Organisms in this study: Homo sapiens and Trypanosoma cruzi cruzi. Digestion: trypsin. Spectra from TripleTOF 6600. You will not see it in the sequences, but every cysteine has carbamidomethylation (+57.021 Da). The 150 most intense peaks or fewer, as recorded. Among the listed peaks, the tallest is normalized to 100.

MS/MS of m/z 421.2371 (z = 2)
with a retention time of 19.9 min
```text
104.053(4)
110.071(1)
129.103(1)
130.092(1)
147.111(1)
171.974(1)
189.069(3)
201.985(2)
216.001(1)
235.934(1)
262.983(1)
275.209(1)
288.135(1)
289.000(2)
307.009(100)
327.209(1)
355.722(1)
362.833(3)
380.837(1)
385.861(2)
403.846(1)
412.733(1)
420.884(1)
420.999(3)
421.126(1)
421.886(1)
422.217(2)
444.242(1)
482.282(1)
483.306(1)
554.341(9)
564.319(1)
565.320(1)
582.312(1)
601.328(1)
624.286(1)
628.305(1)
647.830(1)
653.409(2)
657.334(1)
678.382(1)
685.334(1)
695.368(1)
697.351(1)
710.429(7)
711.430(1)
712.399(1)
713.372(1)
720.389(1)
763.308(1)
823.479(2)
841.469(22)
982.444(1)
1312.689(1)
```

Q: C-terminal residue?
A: Lysine, symbol K.

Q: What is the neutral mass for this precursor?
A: 840.460 Da [(m/z − 1.00728) × 2].

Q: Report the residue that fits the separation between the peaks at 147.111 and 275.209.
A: The gap comes to 128.098. The residue that fits is lysine (K), residue mass 128.095.

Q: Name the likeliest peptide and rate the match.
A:
1. MGVAAHKK [0.99]

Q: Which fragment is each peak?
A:
* 104.05 = imm(M)
* 110.07 = imm(H)
* 129.10 = y1-18
* 147.11 = y1
* 189.07 = b2
* 275.21 = y2
* 288.14 = b3
* 327.21 = y6^2
* 355.72 = y7^2
* 412.73 = precursor-17^2
* 483.31 = y4
* 554.34 = y5
* 653.41 = y6
* 695.37 = b7
* 710.43 = y7
* 711.43 = y7 M+1
* 841.47 = precursor

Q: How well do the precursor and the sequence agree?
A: A theoretical m/z of 421.2393 puts the error at -5.2 ppm.